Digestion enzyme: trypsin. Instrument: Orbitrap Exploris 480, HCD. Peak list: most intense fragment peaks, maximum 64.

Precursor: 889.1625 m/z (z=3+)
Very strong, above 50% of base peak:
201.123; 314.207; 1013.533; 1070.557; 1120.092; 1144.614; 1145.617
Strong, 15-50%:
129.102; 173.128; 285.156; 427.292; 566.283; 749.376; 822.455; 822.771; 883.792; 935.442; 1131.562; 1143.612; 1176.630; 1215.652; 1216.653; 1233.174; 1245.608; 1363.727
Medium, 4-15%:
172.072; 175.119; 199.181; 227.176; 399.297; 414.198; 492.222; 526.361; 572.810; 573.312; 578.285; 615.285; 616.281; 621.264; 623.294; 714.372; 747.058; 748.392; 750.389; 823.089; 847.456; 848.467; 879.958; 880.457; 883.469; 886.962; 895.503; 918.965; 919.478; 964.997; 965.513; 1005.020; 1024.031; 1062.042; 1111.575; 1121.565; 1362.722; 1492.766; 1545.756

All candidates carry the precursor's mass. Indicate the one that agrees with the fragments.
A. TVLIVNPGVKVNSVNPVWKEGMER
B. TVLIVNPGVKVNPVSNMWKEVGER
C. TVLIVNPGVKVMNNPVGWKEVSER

(A)
Matched b and y ions stand at 19 for A, 13 for B and 13 for C.

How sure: good, 90%
Marked peaks:
173.128,a(2)+
175.119,y(1)+
199.181,int. LI-CO
201.123,b(2)+
227.176,int. LI
314.207,b(3)+
399.297,a(4)+
427.292,b(4)+
492.222,y(4)+
526.361,b(5)+
566.283,y(9)++
621.264,y(5)+
822.455,y(22)+++
883.469,p-NH3+++
886.962,y(15)++
935.442,y(7)+
964.997,y(17)++
1005.020,y(18)-NH3++
1013.533,y(18)++
1062.042,y(19)-NH3++
1070.557,y(19)++
1111.575,y(20)-NH3++
1120.092,y(20)++
1131.562,y(9)+
1176.630,y(21)++
1233.174,y(22)++
1245.608,y(10)+
1545.756,y(13)+
Further peaks fit a co-eluting peptide: NGLEFAPQAVAVTGTGSR, charge 2, m/z 887.96; its peaks: b(2)+ 172.072, b(3)+ 285.156, b(4)+ 414.198, y(8)+ 748.392, y(12)+ 1143.612